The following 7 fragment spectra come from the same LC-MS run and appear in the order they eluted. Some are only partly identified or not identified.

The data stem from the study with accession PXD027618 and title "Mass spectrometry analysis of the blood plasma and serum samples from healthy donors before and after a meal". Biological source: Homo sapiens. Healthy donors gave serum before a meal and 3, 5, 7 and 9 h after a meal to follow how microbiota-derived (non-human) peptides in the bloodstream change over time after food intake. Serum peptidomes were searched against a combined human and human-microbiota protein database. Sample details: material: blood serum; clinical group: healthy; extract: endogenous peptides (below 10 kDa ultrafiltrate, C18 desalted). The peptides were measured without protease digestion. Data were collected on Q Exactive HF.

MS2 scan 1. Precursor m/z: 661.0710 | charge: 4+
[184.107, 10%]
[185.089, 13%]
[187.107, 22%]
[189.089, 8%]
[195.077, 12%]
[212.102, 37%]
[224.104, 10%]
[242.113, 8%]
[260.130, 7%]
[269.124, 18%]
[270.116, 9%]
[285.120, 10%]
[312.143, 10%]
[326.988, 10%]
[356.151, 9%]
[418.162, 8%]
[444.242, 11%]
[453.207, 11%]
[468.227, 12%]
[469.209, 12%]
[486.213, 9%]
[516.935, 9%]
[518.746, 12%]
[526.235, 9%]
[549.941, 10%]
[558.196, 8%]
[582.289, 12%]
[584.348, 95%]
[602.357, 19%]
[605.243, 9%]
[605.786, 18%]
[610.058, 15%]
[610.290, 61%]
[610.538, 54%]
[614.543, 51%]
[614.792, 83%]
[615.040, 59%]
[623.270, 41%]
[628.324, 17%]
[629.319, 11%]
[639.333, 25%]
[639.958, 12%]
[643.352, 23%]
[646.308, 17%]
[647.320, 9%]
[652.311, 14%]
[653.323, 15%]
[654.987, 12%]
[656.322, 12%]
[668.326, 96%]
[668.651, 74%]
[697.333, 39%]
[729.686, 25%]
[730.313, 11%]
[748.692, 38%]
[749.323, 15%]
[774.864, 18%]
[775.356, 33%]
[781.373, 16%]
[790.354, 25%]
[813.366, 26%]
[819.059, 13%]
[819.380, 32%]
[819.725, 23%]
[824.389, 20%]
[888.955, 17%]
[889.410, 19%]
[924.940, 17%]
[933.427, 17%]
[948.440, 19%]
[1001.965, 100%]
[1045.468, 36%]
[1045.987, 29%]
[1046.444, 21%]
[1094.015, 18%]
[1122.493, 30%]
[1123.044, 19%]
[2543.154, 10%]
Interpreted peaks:
1001.97	y17++
668.33	y17+++
614.79	y22++++ isotope
668.65	y17+++ isotope
615.04	y22++++ 2nd isotope
614.54	y22++++
623.27	y6
697.33	y18+++
748.69	y20+++
1045.47	y18++
775.36	y13++ isotope
819.38	y22+++ isotope
1122.49	y20++
1045.99	y18++ isotope
729.69	y19+++
639.33	b7
819.73	y22+++ 2nd isotope
187.11	b2
824.39	y14++
269.12	int PNG
774.86	y13++
1094.02	y19++
646.31	y11++
888.96	y15++
819.06	y22+++
582.29	y10++
469.21	y4
453.21	int PNGPS
549.94	y14+++
285.12	y2
312.14	y6++
224.10	int GPS-H2O
356.15	int NGPS
486.21	int EVEQ
526.24	y5
516.94	y13+++
242.11	int GPS
Rank 1: SVPNGPSPEEVEQQKRQQPGPSEH 99%
Molecular formula: C110H173N35O41

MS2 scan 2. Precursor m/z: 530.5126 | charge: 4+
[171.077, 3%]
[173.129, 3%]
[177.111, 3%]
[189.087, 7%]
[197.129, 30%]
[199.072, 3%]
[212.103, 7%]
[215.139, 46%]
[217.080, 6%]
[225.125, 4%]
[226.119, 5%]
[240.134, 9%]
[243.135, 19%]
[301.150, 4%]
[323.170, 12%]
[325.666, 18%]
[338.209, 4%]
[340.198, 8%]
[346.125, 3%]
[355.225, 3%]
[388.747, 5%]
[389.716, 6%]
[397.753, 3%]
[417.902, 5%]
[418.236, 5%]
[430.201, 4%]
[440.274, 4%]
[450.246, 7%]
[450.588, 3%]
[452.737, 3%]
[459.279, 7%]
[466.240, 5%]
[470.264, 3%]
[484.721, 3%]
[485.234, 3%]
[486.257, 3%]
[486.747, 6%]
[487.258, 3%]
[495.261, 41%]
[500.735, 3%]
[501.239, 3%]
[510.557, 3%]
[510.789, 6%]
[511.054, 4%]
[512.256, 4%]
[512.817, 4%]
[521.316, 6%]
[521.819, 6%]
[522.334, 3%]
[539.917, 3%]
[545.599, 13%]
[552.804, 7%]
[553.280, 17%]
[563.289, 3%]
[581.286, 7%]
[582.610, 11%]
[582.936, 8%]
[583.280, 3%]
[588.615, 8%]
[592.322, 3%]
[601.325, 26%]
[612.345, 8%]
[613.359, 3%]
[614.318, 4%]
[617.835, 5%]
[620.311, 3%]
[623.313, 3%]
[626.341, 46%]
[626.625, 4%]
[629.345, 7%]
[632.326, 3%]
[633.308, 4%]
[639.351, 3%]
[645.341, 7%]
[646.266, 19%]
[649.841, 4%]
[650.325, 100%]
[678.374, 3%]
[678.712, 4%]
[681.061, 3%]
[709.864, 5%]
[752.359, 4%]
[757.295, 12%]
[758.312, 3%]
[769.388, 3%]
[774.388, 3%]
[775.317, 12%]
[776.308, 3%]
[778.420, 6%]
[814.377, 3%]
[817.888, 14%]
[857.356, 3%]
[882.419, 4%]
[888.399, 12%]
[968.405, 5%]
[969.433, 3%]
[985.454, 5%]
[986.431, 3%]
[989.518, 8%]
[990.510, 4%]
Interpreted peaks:
650.33	y6
215.14	a2
495.26	y9++
243.14	b2
325.67	y6++
553.28	y5
817.89	y15++
545.60	y15+++
588.62	y16+++
340.20	int PNK
989.52	y9
212.10	int PN
581.29	y11++
645.34	y12++
189.09	int ES-CO
217.08	int ES
486.75	y9-NH3++
389.72	y7++
778.42	y7
466.24	y4
709.86	y13++
338.21	b3-H2O
225.13	b2-H2O
430.20	int EKGD
301.15	int KGD
882.42	y16++
633.31	y6-NH3
990.51	y9 isotope
632.33	y6-H2O
346.13	int ESE
774.39	y14++
199.07	int ES-H2O
486.26	y9-H2O++
Rank 1: EILESEEKGDPNKPSGFRS 99%
Molecular formula: C90H143N25O34

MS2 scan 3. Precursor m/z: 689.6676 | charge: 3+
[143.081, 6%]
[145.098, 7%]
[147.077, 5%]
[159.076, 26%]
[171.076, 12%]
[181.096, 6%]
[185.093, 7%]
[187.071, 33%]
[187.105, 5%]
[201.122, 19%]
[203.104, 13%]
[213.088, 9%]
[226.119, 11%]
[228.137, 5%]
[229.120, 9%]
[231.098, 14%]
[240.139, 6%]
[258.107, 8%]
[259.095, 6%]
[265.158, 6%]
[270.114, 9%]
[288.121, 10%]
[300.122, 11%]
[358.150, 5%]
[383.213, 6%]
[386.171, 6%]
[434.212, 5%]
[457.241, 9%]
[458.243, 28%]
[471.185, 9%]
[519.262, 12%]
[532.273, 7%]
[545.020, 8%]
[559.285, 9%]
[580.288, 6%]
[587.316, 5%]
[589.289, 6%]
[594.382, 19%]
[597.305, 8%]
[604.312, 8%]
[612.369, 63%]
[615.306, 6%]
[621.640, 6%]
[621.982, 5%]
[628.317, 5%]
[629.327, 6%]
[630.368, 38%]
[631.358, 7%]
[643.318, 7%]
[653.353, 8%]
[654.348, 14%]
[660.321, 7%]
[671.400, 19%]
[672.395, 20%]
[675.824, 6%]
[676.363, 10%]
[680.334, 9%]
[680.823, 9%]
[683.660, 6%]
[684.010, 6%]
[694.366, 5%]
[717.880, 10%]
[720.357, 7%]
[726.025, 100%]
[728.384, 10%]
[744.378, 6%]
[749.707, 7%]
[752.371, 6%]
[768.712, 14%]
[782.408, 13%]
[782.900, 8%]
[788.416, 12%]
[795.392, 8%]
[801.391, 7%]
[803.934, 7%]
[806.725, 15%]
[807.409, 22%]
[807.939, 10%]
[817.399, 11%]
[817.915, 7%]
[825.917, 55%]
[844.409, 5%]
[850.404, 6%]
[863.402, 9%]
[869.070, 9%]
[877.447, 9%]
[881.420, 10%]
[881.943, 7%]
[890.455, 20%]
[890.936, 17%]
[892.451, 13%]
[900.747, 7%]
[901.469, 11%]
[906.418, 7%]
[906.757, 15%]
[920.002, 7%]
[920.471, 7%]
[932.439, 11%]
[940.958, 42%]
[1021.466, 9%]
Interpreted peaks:
825.92	y13++
940.96	y15++
187.07	b2
159.08	a2
890.46	y14++
782.41	y12++
788.42	y6
817.40	y13-NH3++
932.44	y15-NH3++
881.42	y14-H2O++
288.12	b3
717.88	y11++
270.11	b3-H2O
258.11	y2-H2O
653.35	y10++
782.90	y12++ isotope
660.32	y5
532.27	y4
643.32	y5-NH3
881.94	y14-NH3++
259.10	y2-NH3
684.01	precursor-NH3+++
683.66	precursor-H2O+++
386.17	y3-H2O
Rank 1: GETESEEFEKLKQKQQE 99%
Molecular formula: C87H139N23O35

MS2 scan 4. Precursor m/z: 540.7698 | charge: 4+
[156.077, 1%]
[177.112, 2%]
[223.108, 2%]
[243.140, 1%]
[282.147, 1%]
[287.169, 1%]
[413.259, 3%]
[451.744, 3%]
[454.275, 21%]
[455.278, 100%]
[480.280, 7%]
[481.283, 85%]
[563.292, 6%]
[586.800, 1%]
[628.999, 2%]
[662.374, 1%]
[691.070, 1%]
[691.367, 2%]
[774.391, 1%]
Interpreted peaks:
563.29	y5
451.74	y8++
691.37	y6
774.39	y14++
282.15	y5++
Rank 1: QEILESEEKGDPNKPSGFR 60%

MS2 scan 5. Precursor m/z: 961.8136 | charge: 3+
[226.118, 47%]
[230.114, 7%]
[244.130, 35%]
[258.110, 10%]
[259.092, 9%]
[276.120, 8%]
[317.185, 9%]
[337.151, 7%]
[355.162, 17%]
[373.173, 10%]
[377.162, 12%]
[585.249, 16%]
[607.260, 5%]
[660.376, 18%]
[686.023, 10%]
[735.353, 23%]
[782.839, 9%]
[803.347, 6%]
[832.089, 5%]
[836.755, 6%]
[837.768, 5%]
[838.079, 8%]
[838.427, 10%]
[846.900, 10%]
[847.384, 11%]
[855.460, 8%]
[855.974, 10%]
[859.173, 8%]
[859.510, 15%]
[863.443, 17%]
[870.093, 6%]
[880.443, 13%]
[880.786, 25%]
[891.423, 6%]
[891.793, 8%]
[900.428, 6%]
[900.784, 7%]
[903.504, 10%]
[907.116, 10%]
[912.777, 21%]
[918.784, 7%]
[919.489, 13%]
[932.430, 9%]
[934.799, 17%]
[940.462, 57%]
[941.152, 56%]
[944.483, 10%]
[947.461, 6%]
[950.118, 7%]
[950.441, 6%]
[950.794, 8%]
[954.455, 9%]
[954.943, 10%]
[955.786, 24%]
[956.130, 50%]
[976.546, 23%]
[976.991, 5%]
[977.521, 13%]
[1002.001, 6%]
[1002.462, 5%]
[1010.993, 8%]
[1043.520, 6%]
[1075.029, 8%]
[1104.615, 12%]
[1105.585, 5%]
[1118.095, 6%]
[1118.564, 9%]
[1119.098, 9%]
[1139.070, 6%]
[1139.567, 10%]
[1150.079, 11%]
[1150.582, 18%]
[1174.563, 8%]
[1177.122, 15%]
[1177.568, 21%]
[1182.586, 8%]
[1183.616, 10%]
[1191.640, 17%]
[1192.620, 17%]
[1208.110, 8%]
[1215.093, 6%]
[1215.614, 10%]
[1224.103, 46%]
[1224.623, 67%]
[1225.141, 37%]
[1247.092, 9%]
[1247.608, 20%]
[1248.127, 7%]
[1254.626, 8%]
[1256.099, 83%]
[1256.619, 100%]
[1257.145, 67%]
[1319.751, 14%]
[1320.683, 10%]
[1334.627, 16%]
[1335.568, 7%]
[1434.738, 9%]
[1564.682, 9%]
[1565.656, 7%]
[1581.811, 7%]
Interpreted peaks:
1256.62	y21++ isotope
1256.10	y21++
956.13	precursor-NH3+++
880.79	y22+++ isotope
955.79	precursor-H2O+++
735.35	y6
976.55	y8
1247.61	y21-NH3++
660.38	y11++
1150.58	y19++ isotope
1191.64	y10
863.44	y7
355.16	b3-H2O
585.25	b5
1319.75	y11
880.44	y22+++
377.16	y3
1104.62	y9
1150.08	y19++
846.90	b14++
855.97	y14++ isotope
954.94	b16++ isotope
258.11	y2-H2O
373.17	b3
1139.57	b19++ isotope
259.09	y2-NH3
954.46	b16++
1564.68	b13
1434.74	y12
782.84	b13++
1247.09	y21-H2O++
855.46	y14++
276.12	y2
1075.03	b18++
1010.99	b17++
918.78	y23+++
1248.13	y21-NH3++ isotope
1581.81	y13
1118.10	y19-CH4SO++
803.35	b7
1139.07	b19++
1002.00	b17-H2O++
607.26	y5
1002.46	b17-NH3++
Rank 1: [Acetyl]-SDKPDM[Oxidation]AEIEKFDKSKLKKTETQE 95%
Molecular formula: C123H203N31O46S

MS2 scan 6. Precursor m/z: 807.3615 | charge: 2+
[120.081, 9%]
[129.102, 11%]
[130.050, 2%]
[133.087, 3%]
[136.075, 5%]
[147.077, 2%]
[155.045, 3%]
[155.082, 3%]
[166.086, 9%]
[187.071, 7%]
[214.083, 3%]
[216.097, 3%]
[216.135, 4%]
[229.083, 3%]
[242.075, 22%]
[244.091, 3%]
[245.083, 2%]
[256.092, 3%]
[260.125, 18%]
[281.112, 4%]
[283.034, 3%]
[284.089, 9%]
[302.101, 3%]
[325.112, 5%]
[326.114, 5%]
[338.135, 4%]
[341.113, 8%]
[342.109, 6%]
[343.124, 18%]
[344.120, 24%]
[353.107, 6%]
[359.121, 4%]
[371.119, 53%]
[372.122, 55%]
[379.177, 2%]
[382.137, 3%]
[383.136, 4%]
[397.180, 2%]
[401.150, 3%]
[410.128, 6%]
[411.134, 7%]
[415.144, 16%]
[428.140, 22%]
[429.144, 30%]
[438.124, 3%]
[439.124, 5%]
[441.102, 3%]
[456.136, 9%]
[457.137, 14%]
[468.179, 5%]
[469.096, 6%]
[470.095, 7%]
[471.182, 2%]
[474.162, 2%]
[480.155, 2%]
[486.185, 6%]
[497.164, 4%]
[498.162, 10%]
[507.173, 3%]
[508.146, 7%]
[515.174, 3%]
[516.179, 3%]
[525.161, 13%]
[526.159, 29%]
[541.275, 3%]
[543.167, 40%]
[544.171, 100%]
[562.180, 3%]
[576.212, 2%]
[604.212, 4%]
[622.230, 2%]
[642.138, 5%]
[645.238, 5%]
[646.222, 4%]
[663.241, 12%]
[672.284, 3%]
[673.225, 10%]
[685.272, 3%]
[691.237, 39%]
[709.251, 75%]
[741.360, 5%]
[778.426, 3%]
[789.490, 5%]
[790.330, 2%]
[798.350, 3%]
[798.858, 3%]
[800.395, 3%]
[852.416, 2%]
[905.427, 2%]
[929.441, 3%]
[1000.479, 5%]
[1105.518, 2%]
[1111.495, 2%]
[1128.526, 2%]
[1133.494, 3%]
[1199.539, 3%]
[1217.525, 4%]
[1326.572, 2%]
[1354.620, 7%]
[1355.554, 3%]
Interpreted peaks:
344.12	b3
260.13	y3
415.14	b4
120.08	imm F
1354.62	b12
486.19	b5
468.18	b5-H2O
1000.48	y9
1217.53	b11
685.27	b7
1199.54	y11
800.40	y7
672.28	y6
929.44	y8
229.08	b2
798.86	precursor-NH3++
798.35	precursor-H2O++
379.18	y4-H2O
1111.50	y10-NH3
1128.53	y10
397.18	y4
Rank 1: [Acetyl]-GEDAAQAEKFQHPGS 90%
Molecular formula: C68H100N20O26

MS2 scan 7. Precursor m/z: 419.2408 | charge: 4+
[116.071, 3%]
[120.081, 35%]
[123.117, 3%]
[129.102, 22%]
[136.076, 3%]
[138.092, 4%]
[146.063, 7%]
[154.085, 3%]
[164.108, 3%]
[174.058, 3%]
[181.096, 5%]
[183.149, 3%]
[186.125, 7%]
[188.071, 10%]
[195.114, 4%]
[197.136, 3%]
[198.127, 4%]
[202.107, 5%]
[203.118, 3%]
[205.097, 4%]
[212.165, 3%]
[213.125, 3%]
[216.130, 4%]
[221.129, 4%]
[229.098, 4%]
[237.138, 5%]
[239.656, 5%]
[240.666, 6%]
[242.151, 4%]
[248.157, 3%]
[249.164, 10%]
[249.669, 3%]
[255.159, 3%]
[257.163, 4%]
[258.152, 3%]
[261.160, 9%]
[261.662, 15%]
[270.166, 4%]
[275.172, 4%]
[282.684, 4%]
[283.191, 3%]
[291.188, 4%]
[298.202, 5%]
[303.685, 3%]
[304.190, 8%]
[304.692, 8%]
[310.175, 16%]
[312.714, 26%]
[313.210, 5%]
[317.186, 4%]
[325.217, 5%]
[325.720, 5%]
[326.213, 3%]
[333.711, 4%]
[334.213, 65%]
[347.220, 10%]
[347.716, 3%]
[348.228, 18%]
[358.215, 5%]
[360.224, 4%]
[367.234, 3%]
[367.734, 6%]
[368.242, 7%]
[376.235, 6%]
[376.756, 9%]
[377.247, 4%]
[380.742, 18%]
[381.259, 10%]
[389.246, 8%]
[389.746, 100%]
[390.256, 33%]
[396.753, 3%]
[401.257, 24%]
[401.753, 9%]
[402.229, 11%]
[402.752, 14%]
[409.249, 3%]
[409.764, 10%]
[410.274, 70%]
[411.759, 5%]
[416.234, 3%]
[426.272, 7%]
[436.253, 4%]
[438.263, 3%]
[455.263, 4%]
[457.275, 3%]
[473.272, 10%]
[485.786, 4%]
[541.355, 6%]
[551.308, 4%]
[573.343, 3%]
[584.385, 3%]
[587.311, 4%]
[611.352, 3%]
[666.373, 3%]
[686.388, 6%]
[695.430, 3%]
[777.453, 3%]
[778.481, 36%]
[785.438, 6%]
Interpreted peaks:
120.08	imm F
129.10	y1-H2O
473.27	y4
426.27	b4
686.39	y6
785.44	y7
358.22	y3-H2O
237.14	y4++
551.31	y10++
455.26	y4-H2O
216.13	b2
436.25	b8-H2O++
485.79	y9++
138.09	y2++
587.31	y5
198.13	b2-H2O
275.17	y2
257.16	y2-H2O
457.28	y8++
573.34	b5
258.15	y2-NH3
409.25	b4-NH3
Rank 1: KSPLFMGKVVNPTQK 90%
Molecular formula: C76H128N20O20S